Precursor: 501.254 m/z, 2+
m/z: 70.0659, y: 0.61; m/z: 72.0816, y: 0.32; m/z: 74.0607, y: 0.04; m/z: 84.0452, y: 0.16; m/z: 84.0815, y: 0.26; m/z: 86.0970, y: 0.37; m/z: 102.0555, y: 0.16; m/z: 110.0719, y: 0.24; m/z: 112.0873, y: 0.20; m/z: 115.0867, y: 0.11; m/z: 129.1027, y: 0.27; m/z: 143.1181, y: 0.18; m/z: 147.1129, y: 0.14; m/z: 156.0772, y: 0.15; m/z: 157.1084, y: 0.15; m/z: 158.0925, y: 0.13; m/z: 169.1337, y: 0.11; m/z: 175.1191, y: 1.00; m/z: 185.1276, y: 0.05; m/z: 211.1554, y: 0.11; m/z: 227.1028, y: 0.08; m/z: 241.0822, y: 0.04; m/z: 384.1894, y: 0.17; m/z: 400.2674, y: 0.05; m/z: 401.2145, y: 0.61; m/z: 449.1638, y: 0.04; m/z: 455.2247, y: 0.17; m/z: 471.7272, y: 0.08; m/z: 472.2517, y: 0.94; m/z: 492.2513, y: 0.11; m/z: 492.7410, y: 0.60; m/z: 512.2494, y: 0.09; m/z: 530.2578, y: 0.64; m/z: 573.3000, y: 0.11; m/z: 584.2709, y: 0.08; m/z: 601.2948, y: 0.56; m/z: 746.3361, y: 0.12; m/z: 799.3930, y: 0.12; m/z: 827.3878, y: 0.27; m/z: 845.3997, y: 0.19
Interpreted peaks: y1 +R = 175.1191; y3 +PE = 401.2145; y4 +E = 530.2578; y6 +TD = 746.3361; y7 +V = 845.3997; b4 = 472.2517; b5 +E = 601.2948; b7 +PE = 827.3878; y1-H2O = 157.1084; y1-NH3 = 158.0925; y3-NH3 = 384.1894; y4-H2O = 512.2494; b4-NH3 = 455.2247; b5-NH3 = 584.2709; a5 = 573.3000; a7 = 799.3930; p-H2O 2+ = 492.2513; p-NH3 2+ = 492.7410; internal-EP = 227.1028; imm(P) = 70.0659; imm(V) = 72.0816; imm(T) = 74.0607; imm(E-H2O) = 84.0452; imm(E) = 102.0555; imm(R-NH3) = 112.0873
Sequence: RVTDEPER
Confidence: 99%
Formula: C40H68N14O16
Theoretical neutral mass: 1000.4938 Da
Explained intensity: 78%
Protein: MAP/microtubule affinity-regulating kinase 4 (Mark4, Q8CIP4)
Protein positions: 626-633
Order taken from the database: T3-D4, P6-E7

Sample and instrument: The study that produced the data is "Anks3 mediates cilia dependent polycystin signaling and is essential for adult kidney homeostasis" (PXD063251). The origin of the sample is Mus musculus. Sample conditions: strain: Pkd1 flox/flox; Pax8rtTA; TetOCre; material: primary kidney cell culture; extract: anti-Anks3 immunoprecipitate, 75 kDa gel band. Enzyme used for proteolysis: trypsin. Tandem mass spectra were obtained on Q Exactive Plus.